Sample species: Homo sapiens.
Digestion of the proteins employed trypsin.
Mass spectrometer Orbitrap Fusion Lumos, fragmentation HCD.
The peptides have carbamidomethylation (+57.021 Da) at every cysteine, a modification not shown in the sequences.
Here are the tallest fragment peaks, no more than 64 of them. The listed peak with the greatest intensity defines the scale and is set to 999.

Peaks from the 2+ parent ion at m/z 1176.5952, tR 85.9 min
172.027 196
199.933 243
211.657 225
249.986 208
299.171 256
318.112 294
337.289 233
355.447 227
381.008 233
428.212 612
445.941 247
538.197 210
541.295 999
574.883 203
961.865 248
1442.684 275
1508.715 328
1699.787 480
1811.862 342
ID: EIQGIEKHPYPESKPEEVSR
Reliability: 60%
Observed mass: 2351.176 Da
Ion assignments: 1811.862 -> y15, 428.212 -> b4, 541.295 -> b5, 1508.715 -> b13, 299.171 -> IQG internal